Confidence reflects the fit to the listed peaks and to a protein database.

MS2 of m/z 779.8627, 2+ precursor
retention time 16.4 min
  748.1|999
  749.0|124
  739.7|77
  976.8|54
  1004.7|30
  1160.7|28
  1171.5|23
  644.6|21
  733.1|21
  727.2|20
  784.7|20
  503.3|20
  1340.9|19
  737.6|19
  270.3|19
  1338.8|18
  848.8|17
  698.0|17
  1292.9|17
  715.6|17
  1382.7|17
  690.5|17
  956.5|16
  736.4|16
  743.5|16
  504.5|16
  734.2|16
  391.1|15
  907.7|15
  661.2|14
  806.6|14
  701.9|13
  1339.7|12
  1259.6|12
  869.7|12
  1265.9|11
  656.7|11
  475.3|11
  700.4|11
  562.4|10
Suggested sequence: [TMT6plex]-ASSQSSAGAM[Oxidation]TC[Carbamidomethyl]R [0.90]
Formula: C56[13C]4H104N19[15N]O24S2
Calculated monoisotopic mass: 1557.7078 Da
Precursor mass error: +1.9 ppm
Share of listed intensity explained: 4%
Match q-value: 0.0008
Protein: Myomesin 2 (Myom2, Q14BI5)
Species: Mus musculus
Observed mass: 1557.711 Da
Ions assigned: y11 (1171.5), b9 (976.8)

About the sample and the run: The sample was obtained from Mus musculus. Recorded for this sample: strain: C57BL/6 background; material: tibialis anterior muscle; health: mixed: healthy and Duchenne muscular dystrophy models; time: 80 weeks of age; multiplexed genotypes: wild type, mdx, mdx52 (3 mice each). Cleaved with trypsin. Instrument used: Q Exactive. Fragmentation used: CID. Fragment tolerance: 0.5 m/z.